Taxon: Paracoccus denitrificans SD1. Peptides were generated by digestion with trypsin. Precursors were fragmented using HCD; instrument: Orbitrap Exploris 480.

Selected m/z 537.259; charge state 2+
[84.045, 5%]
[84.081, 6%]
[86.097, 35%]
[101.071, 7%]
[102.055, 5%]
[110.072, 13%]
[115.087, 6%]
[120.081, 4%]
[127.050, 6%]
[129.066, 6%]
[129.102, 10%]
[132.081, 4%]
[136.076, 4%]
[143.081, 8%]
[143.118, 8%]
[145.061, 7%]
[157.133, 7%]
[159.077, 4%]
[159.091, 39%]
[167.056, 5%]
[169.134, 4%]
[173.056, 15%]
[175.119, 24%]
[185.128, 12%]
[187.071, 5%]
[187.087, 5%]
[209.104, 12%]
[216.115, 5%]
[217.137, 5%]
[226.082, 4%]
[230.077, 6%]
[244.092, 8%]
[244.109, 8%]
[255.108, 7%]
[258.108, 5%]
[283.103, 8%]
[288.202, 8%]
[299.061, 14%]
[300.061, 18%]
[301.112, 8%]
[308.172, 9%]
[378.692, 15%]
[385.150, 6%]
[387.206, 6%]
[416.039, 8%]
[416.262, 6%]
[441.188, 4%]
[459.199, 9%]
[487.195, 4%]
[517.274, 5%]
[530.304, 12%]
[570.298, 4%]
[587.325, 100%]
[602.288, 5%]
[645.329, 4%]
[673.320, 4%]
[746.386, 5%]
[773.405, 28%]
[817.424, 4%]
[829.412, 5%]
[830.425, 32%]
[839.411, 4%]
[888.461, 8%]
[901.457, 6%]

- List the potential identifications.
  GDAGWGNQIR
Conf.: 99%

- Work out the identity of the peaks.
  [(84.045, "immonium Q-NH3"), (86.097, "immonium L/I"), (101.071, "immonium Q"), (129.066, "internal-AG"), (145.061, "a2"), (159.077, "internal-DA-CO"), (159.091, "immonium W"), (173.056, "b2"), (175.119, "y1"), (187.071, "internal-DA"), (216.115, "internal-GW-CO"), (226.082, "b3-H2O"), (244.092, "b3"), (244.109, "internal-GW"), (283.103, "b4-H2O"), (288.202, "y2"), (301.112, "b4"), (378.692, "y6-NH3++"), (387.206, "y6++"), (416.262, "y3"), (459.199, "a5"), (487.195, "b5"), (530.304, "y4"), (570.298, "y5-NH3"), (587.325, "y5"), (773.405, "y6"), (830.425, "y7"), (901.457, "y8")]